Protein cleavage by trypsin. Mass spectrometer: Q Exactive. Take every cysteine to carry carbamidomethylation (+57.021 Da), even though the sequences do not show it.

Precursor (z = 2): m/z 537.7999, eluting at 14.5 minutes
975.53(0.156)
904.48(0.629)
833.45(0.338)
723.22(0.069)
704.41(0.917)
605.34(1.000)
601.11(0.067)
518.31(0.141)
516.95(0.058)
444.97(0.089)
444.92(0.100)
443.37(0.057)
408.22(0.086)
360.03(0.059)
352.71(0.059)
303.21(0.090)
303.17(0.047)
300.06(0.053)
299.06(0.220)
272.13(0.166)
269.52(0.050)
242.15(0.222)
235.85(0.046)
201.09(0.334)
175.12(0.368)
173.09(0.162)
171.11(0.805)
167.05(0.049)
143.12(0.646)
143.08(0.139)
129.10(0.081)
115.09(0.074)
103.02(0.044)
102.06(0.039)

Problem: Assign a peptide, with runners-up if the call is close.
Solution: VAAEVSTNKR (prob. 99%)

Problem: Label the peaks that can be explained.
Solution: 175.12 -> y1, 303.21 -> y2, 518.31 -> y4, 605.34 -> y5, 303.17 -> y5++, 704.41 -> y6, 352.71 -> y6++, 833.45 -> y7, 904.48 -> y8, 975.53 -> y9, 171.11 -> b2, 242.15 -> b3, 408.22 -> y7-H2O++, 143.12 -> a2, 115.09 -> int(AA-CO), 143.08 -> int(AA), 173.09 -> int(AE-CO), 201.09 -> int(AE), 272.13 -> int(AAE), 102.06 -> immonium E

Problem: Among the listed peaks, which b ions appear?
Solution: b2 and b3.

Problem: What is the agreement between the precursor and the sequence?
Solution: Theoretical m/z = 537.7987, thus error = +2.2 ppm.

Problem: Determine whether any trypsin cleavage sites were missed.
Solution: Uncut after K9; total 1.